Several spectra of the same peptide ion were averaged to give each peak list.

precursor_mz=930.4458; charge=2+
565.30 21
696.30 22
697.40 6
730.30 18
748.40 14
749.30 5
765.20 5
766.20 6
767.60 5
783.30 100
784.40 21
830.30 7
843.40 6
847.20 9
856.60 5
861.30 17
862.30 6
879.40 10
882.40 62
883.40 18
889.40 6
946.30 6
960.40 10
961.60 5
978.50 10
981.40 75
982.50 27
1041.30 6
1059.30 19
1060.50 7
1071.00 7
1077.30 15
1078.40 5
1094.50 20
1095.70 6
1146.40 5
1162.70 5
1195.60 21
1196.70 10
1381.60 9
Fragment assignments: y4+ 565.30, y5+ 696.30, y5+ isotope 697.40, b7-H2O+ 748.40, b7-H2O+ isotope 749.30, y6+ 783.30, y6+ isotope 784.40, y14++ 830.30, b8-H2O+ 861.30, b8-H2O+ isotope 862.30, b8+ 879.40, y7+ 882.40, y7+ isotope 883.40, b9-H2O+ 960.40, b9-H2O+ isotope 961.60, b9+ 978.50, y8+ 981.40, y8+ isotope 982.50, y9+ 1094.50, y9+ isotope 1095.70, y10+ 1195.60, y10+ isotope 1196.70, y12+ 1381.60
Suggested sequence: LSYDGETIVVSMFENR
Estimated confidence: very strong, 99%
Molecular formula: C81H126N20O28S | Intensity explained: 79% | From protein: Fatty acid synthase subunit beta (fas1, Q9UUG0) | Residues: 1220-1235 | Protein's organism: Schizosaccharomyces pombe | Residues whose order the peaks leave open: L1-S2, Y3-D4, G5-E6, F13-R16

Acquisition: Species: Schizosaccharomyces pombe. Fragmentation was carried out by CID. Fragment tolerance: 0.5 m/z.